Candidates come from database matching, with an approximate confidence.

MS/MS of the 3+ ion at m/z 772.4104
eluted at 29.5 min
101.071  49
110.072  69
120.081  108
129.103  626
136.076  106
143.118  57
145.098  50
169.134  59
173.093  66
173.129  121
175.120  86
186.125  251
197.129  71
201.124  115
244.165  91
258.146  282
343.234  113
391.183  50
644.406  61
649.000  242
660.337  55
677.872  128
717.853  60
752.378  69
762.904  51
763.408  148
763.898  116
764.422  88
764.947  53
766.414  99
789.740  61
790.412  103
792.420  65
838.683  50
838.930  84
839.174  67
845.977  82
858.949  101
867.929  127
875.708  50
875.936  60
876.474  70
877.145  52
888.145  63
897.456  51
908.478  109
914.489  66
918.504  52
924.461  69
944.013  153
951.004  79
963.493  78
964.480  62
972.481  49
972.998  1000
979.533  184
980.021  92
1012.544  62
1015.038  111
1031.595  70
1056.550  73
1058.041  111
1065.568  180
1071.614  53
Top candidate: SLGIPLGKDDRDGAFLNEIER
How sure: highly likely
Modifications: none; Molecular formula: C100H163N29O34; Theoretical neutral mass: 2314.1917 Da; Precursor mass error: +7.6 ppm; Explained intensity: 33%; Bond coverage: 8 of 20; Protein: Glycosyl transferase (DEACI_0993, A0A8S0X3S9); Location: 122-142; Taxon: Acididesulfobacillus acetoxydans; Neutral mass: 2314.209 Da
Fragment assignments:
- 972.998: y17 2+
- 258.146: b3
- 867.929: y15 2+
- 173.129: a2
- 201.124: b2
- 1058.041: y19 2+
- 120.081: imm(F)
- 766.414: precursor-H2O 3+
- 175.120: y1
- 876.474: b17-H2O 2+
- 924.461: y16 2+
- 964.480: y17-NH3 2+
- 717.853: y12 2+
- 660.337: y5
- 762.904: b15-H2O 2+

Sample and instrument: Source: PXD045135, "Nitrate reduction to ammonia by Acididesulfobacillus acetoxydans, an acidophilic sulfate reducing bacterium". The sample comes from Acididesulfobacillus acetoxydans. The protease here was trypsin. Run on Orbitrap Exploris 480, fragmented with HCD.